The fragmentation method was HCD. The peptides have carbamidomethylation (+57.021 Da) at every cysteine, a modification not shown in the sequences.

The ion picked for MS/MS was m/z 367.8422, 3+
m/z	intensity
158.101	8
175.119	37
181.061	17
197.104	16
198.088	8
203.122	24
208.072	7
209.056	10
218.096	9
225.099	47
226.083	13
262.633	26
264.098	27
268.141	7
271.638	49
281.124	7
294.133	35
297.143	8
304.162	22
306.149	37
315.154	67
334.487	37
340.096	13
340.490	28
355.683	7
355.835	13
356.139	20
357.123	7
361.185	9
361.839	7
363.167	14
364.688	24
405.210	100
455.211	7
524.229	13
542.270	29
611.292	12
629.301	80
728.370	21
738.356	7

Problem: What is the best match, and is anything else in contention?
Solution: QNMVSHTER
Reliability: 0.99
Close rivals: n/a

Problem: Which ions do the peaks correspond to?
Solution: 175.119 -> y1; 225.099 -> b2-H2O; 226.083 -> b2-NH3; 262.633 -> y4-H2O^2; 271.638 -> y4^2; 304.162 -> y2; 306.149 -> y5-H2O^2; 315.154 -> y5^2; 355.683 -> y6-H2O^2; 356.139 -> b3-H2O; 357.123 -> b3-NH3; 361.839 -> precursor-H2O^3; 364.688 -> y6^2; 405.210 -> y3; 455.211 -> b4-H2O; 542.270 -> y4; 611.292 -> y5-H2O; 629.301 -> y5; 728.370 -> y6

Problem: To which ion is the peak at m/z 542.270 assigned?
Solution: Identity of m/z 542.270: y4 - the last 4 residues (HTER), charge 1+.

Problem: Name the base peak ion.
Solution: m/z 405.210 is labelled y3, which refers to the last 3 residues (TER), charge 1+.